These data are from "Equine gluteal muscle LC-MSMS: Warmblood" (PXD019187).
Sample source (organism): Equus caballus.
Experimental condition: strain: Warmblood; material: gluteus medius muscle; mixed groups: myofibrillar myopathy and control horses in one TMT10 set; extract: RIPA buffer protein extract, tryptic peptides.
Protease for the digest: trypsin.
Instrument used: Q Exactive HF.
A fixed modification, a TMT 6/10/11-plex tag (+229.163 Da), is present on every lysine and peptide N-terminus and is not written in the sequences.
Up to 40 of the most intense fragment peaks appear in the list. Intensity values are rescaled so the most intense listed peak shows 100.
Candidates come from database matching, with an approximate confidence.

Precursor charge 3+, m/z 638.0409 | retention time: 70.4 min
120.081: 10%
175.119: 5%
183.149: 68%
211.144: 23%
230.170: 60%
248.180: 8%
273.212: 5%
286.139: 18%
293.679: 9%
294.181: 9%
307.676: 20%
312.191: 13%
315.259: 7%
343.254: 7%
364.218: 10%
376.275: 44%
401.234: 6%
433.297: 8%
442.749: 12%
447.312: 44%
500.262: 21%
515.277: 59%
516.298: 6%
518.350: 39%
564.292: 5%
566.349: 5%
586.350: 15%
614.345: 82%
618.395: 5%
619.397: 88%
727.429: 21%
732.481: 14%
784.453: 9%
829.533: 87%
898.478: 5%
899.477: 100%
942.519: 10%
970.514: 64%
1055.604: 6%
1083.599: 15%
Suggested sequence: GNNVLGDAIPITAAK
How sure: 0.99
Modified residues: only the fixed ones; Bonds covered: 13 of 14; Protein's organism: Equus caballus; Order not shown by the fragments: G1-N2
Fragment assignments: 376.275 y1 | 447.312 y2 | 518.350 y3 | 619.397 y4 | 732.481 y5 | 829.533 y6 | 401.234 b2 | 515.277 b3 | 614.345 b4 | 727.429 b5 | 784.453 b6 | 899.477 b7 | 970.514 b8 | 1083.599 b9 | 586.350 a4 | 942.519 a8 | 1055.604 a9 | 183.149 int. IP-CO | 211.144 int. IP | 286.139 int. LGD | 294.181 int. PIT-H2O | 312.191 int. PIT | 230.170 tag ion